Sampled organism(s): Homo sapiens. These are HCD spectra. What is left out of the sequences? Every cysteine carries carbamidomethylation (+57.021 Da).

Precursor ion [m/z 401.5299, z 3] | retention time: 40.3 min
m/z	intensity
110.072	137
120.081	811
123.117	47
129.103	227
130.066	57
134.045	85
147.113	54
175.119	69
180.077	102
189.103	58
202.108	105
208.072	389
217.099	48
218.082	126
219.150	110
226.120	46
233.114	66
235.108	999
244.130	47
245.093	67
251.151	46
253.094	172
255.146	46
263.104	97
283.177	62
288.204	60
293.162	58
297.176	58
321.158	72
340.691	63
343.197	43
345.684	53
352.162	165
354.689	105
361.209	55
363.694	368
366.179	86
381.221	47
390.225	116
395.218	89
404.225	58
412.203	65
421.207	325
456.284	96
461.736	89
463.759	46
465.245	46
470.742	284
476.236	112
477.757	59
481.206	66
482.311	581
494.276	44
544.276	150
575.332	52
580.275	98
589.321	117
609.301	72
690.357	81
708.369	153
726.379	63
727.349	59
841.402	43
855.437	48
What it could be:
1. DFVDHLDKVD: high, 99%
Modified residues: none; Calculated monoisotopic mass: 1201.5615 Da; Precursor mass error: +5.3 ppm; Intensity explained: 61%; Residues the ladder does not order: none
Interpreted peaks:
m/z 110.072: imm(H)
m/z 120.081: imm(F)
m/z 134.045: y1
m/z 233.114: y2
m/z 235.108: a2
m/z 244.130: internal DK
m/z 245.093: b2-H2O
m/z 251.151: internal HL
m/z 253.094: internal DH
m/z 263.104: b2
m/z 343.197: y3-H2O
m/z 352.162: internal VDH
m/z 354.689: y6-H2O^2+
m/z 361.209: y3
m/z 363.694: y6^2+
m/z 366.179: internal DHL
m/z 412.203: y7-H2O^2+
m/z 421.207: y7^2+
m/z 456.284: internal LDKV
m/z 461.736: y8-H2O^2+
m/z 465.245: internal VDHL
m/z 470.742: y8^2+
m/z 476.236: y4
m/z 481.206: internal DHLD
m/z 494.276: internal HLDK
m/z 544.276: y9^2+
m/z 589.321: y5
m/z 708.369: y6-H2O
m/z 726.379: y6
m/z 727.349: b6
m/z 841.402: y7